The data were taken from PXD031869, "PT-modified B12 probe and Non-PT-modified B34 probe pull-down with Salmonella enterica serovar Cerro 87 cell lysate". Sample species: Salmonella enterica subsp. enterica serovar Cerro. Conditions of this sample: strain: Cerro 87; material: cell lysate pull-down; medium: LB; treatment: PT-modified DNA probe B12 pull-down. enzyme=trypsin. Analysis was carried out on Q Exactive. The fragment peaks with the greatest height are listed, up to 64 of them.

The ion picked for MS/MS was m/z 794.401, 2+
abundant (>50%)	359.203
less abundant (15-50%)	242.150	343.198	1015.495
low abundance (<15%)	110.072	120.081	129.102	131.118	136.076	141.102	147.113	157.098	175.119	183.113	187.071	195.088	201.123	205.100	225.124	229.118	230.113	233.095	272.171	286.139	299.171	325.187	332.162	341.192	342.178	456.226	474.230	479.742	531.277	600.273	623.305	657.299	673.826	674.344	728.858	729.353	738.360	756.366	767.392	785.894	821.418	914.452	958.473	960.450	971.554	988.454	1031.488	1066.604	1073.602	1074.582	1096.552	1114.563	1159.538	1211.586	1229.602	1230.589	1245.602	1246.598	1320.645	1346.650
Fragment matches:
- immonium H, 110.072
- immonium F, 120.081
- internal-VG-CO, 129.102
- internal-VG, 157.098
- y1, 175.119
- internal-SI-H2O, 183.113
- internal-GH, 195.088
- internal-SI, 201.123
- internal-TM-CO, 205.100
- b2-NH3, 225.124
- internal-ID, 229.118
- internal-QT, 230.113
- internal-TM, 233.095
- b2, 242.150
- b3-H2O, 325.187
- internal-TMV, 332.162
- y3-H2O, 341.192
- y3-NH3, 342.178
- b3, 343.198
- y3, 359.203
- b4-H2O, 456.226
- y8²⁺, 479.742
- y11²⁺, 623.305
- y12²⁺, 673.826
- y6, 674.344
- y13-H2O²⁺, 728.858
- y13-NH3²⁺, 729.353
- b7, 767.392
- precursor-NH3²⁺, 785.894
- y7, 821.418
- b8, 914.452
- y8, 958.473
- y9, 1015.495
- b10-H2O, 1096.552
- b10, 1114.563
- b11-H2O, 1211.586
- b11, 1229.602
- y11, 1245.602
- y11 13C, 1246.598
- y12, 1346.650
Interpretation: LQTMVGHFSIDPSR - very high
Modified residues: none | Formula: C69H110N20O21S | Explained intensity: 81% | Cleavages seen: 9 of 13 | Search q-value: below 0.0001 | Measured neutral mass: 1586.787 Da